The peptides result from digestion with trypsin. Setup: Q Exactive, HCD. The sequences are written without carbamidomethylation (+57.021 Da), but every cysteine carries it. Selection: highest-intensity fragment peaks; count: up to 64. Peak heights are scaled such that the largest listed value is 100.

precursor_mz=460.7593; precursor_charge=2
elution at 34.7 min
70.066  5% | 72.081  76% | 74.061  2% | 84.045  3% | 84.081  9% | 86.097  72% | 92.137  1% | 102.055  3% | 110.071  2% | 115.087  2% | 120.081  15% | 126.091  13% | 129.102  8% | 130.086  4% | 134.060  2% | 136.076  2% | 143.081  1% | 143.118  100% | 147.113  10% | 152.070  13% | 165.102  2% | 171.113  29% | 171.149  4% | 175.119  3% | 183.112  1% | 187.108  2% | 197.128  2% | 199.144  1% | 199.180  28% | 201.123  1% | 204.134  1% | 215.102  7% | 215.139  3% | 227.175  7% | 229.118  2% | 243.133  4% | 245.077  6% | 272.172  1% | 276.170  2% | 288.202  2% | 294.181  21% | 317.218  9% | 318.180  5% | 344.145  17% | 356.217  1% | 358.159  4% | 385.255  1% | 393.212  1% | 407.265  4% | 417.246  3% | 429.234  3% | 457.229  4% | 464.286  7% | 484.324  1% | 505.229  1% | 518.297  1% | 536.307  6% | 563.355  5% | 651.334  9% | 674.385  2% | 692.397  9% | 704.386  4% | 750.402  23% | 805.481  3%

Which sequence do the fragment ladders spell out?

The precursor's neutral mass is 919.504 Da, given m/z 460.7593 and charge 2+.

y-ion ladder, read starting at the C-terminus, from H2O plus a proton (19.018):
y1 147.113: +128.095 = K
y2 294.181: +147.068 = F
y3 407.265: +113.084 = L/I
y4 536.307: +129.042 = E
y5 651.334: +115.027 = D
y6 750.402: +99.068 = V
Whole peptide (MH+) minus the last y ion: 170.11 = a mass that would fit A + V, or G + L/I

Sequence with mass gaps: (170.11 Da)VDELFK. Leu and Ile weigh the same, so both are written L.

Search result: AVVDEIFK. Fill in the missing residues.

Gap 170.11 -> AV (170.106)
The whole peptide comes to 919.501 Da, against 919.504 measured.

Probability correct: 99%
Peaks accounted for:
- y(1) +K, 147.113
- y(2) +F, 294.181
- y(3) +I, 407.265
- y(4) +E, 536.307
- y(5) +D, 651.334
- y(6) +V, 750.402
- b(2) +AV, 171.113
- y(1)-H2O, 129.102
- y(1)-NH3, 130.086
- y(2)-H2O, 276.170
- y(4)-H2O, 518.297
- a(2), 143.118
- internal VV-CO, 171.149
- internal VD-CO, 187.108
- internal VV, 199.144
- internal VD, 215.102
- internal EI-CO, 215.139
- internal EI, 243.133
- internal DE, 245.077
- internal VDE, 344.145
- internal DEI, 358.159
- internal VDEI, 457.229
- internal DEIF, 505.229
- imm. V, 72.081
- imm. E-H2O, 84.045
- imm. K-NH3, 84.081
- imm. L/I, 86.097
- imm. E, 102.055
- imm. F, 120.081